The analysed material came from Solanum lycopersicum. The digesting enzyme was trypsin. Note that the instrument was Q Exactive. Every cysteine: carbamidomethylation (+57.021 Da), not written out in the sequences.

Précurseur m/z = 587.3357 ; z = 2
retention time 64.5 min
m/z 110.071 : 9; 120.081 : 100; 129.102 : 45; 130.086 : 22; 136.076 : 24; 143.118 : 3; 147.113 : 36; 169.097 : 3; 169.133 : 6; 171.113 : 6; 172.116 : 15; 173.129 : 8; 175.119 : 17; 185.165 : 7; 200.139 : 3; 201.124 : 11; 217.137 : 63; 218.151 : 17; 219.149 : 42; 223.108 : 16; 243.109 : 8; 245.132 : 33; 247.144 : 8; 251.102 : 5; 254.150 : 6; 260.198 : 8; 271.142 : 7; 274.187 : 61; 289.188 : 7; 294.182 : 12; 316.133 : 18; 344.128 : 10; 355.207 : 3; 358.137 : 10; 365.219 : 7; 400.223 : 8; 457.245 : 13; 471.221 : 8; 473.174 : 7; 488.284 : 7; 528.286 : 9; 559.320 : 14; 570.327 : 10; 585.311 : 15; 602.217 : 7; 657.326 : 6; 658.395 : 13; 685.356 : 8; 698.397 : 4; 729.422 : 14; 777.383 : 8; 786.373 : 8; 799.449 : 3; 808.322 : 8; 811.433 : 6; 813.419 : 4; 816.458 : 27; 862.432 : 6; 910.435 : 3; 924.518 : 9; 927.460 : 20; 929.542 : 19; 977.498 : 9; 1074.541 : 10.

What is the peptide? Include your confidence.
MLLSAVAAQAAK
Match confidence: confident

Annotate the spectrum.
* 217.137 = a2
* 129.102 = y1-H2O
* 147.113 = y1
* 245.132 = b2
* 816.458 = y9
* 130.086 = y1-NH3
* 929.542 = y10
* 218.151 = y2
* 559.320 = y6
* 729.422 = y8
* 658.395 = y7
* 201.124 = y2-NH3
* 400.223 = y4-NH3
* 488.284 = y5
* 271.142 = int. AAQ
* 365.219 = y8^2+
* 289.188 = y3
* 200.139 = y2-H2O
Probably mixed in: VFNQDLYFK (2+, m/z 587.30): b2 247.144, y2 294.182, y3 457.245, y4 570.327, y5 685.356, y6 813.419, y7 927.460